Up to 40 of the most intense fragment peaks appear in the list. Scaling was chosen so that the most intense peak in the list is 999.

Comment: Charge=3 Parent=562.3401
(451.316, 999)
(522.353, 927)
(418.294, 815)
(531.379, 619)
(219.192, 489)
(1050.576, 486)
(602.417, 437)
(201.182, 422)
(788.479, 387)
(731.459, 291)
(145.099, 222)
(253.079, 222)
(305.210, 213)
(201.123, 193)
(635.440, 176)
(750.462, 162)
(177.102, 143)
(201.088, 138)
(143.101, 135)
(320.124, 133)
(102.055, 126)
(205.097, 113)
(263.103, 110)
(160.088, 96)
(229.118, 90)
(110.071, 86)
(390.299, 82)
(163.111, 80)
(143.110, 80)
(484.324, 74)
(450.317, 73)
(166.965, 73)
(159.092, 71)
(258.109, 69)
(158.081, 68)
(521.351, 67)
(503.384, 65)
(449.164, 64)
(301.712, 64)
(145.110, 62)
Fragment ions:
  451.316 y1
  522.353 y2
  635.440 y3
  750.462 y4
  418.294 b1
  531.379 b2
  602.417 b3
  731.459 b4
  788.479 b5
  1050.576 b7
  390.299 a1
  503.384 a2
  177.102 internal GF-CO
  201.088 internal AE
  201.123 internal DL-CO
  205.097 internal GF
  229.118 internal DL
  258.109 internal AEG
  263.103 internal FD
  320.124 internal GFD
  449.164 internal EGFD
  102.055 imm(E)
  305.210 whole tag
Top hit: [iTRAQ8plex]-LIAEGFDLAK[iTRAQ8plex] (prob. 99%)
Monoisotopic mass: 1684.0021 Da | Error: -2.1 ppm | Explained intensity: 74% | Cleavages seen: 9 of 9 | From protein: T-complex protein 1 subunit zeta (C7M84_002812, A0A423TPV2) | Residues: 353-362

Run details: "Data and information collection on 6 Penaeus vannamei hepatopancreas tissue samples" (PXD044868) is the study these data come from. The sample analysed here came from Penaeus vannamei. Recorded for this sample: material: hepatopancreas; treatment: white spot syndrome virus infection; time: 12 h post infection. Peptides were generated by digestion with trypsin. Instrument = Q Exactive HF.